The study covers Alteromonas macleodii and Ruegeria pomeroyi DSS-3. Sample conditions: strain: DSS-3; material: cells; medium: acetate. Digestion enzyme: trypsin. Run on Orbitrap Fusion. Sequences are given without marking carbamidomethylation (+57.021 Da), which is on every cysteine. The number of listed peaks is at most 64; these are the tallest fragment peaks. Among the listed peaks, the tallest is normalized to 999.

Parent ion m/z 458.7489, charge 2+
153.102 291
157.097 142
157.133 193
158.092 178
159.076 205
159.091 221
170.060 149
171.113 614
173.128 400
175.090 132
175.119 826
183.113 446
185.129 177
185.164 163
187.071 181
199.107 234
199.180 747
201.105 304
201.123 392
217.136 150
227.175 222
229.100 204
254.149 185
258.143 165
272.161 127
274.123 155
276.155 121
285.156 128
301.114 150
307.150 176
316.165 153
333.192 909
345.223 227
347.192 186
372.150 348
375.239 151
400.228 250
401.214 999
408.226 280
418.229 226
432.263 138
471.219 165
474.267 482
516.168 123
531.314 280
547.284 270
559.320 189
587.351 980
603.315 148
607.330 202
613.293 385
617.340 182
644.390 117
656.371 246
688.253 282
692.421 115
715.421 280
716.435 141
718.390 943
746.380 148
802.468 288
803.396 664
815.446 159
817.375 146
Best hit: TPMLEAVR
Chance of being right: 0.99
Molecular formula: C39H69N11O12S | Theoretical neutral mass: 915.4848 Da | Bond coverage: 6 of 7 | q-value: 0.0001 | Neutral mass: 915.483 Da
Peaks accounted for:
158.092,y1-NH3
171.113,a2
175.119,y1
199.107,b2
345.223,y3
408.226,y7(2+)
474.267,y4
587.351,y5
718.390,y6
815.446,y7
Likely co-fragmented peptide: LSAILAAEK/2 at m/z 458.28, with b2 201.123, b3 272.161, y2 276.155, y3 347.192, y4 418.229, y5 531.314, y8 802.468